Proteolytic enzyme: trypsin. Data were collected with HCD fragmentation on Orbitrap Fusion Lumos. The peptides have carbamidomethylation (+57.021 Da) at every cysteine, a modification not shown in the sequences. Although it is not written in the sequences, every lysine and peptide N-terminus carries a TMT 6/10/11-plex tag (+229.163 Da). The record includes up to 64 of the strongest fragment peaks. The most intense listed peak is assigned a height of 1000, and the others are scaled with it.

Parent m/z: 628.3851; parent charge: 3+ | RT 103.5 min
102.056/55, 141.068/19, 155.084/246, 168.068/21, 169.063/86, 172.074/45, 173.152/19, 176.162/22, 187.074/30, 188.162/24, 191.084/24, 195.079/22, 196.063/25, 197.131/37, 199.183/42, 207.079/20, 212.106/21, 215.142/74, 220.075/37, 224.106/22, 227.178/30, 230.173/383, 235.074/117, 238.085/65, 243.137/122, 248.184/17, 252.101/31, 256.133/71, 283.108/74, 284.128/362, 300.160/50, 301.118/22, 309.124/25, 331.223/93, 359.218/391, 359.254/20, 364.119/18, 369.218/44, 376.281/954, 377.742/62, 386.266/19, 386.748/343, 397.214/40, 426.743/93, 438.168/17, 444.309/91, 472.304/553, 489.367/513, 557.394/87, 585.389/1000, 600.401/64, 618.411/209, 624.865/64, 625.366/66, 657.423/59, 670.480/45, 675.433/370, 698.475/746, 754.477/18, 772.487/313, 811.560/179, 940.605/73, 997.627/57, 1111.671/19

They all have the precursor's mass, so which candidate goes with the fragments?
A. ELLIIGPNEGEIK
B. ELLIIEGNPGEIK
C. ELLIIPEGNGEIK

B; ELLIIEGNPGEIK.

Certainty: secure
Labelled peaks:
mz,ion
102.056,imm(E)
155.084,internal PG
169.063,internal EG-H2O
172.074,internal GN
187.074,internal EG
199.183,internal LL-CO
212.106,internal NP
215.142,internal IE-CO
227.178,internal LL
230.173,whole tag
243.137,internal IE
283.108,internal EGN-H2O
284.128,internal PGE
300.160,internal IEG
301.118,internal EGN
331.223,a_1
359.218,b_1
359.254,y_1-NH3
376.281,y_1
377.742,y_5-H2O++
386.748,y_5++
397.214,internal PGEI
444.309,a_2
472.304,b_2
489.367,y_2
557.394,a_3
585.389,b_3
600.401,y_3-H2O
618.411,y_3
657.423,y_4-H2O
670.480,a_4
675.433,y_4
698.475,b_4
754.477,y_5-H2O
772.487,y_5
811.560,b_5
940.605,b_6
997.627,b_7
1111.671,b_8